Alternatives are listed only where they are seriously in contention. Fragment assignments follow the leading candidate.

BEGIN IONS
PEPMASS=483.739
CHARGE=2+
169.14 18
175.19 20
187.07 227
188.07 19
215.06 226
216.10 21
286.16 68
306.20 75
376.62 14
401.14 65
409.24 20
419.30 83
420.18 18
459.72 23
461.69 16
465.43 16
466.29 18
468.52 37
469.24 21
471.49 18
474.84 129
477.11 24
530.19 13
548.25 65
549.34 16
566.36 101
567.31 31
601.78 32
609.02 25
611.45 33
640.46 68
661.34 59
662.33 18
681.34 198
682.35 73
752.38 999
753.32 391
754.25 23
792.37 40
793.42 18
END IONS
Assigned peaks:
ion	m/z
a2	187.07
b2	215.06
b3	286.16
y2	306.20
b4	401.14
y3	419.30
y3 M+1	420.18
precursor-H2O 2+	474.84
b5-H2O	530.19
b5	548.25
y4	566.36
y4 M+1	567.31
b6	661.34
b6 M+1	662.33
y5	681.34
y5 M+1	682.35
y6	752.38
y6 M+1	753.32
b7	792.37
b7 M+1	793.42
Proposed peptide: DVADFIMR
Confidence in the match: 99%
Bonds covered: 6 of 7
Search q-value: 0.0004
Protein match: Aminotransferase class I/classII large domain-containing protein (KP509_25G051100, A0A8T2RS63)
Protein positions: 116-123
Observed mass: 965.463 Da
Residues the ladder does not order: D1-V2

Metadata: Sample origin: Ceratopteris richardii. Sample conditions: run type: fraction series; material: frond extract; extract: native extract, size exclusion chromatography. For digestion, trypsin was used. What were the spectra measured on? Orbitrap Fusion. Low-resolution MS/MS; allow 0.5 m/z on fragment masses.